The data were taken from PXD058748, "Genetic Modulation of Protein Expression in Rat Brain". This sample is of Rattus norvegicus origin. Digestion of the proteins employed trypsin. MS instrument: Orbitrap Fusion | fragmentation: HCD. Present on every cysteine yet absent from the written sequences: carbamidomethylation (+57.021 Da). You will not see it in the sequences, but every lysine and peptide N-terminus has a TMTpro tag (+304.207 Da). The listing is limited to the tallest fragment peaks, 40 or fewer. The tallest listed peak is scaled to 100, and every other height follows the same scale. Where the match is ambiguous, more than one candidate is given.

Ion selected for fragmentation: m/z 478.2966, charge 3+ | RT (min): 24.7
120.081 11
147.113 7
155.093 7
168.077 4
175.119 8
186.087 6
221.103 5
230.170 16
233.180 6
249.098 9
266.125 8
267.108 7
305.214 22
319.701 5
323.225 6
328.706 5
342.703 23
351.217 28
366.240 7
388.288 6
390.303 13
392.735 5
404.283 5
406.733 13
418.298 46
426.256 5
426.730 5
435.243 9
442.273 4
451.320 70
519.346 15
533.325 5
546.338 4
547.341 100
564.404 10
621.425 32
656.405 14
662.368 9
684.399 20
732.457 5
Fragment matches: 451.32: y1 +K | 564.40: y2 +I | 621.43: y3 +G | 418.30: b1 +L | 547.34: b2 +E | 684.40: b3 +H | 342.70: b3^2 | 406.73: b4^2 +Q | 435.24: b5^2 +G | 732.46: y4-NH3 | 426.73: b5-NH3^2 | 390.30: a1 | 519.35: a2 | 656.41: a3 | 186.09: internal-QG | 249.10: internal-EH-H2O | 266.13: internal-HQ | 267.11: internal-EH | 305.21: tag ion
Sequence: LEHQGIK - 0.99
Mods: only the fixed ones | Molecular formula: C52[13C]14H111N13[15N]4O17 | Explained intensity: 73% | Cleavages seen: 6 of 6 | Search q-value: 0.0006 | Stretches of unproven order: none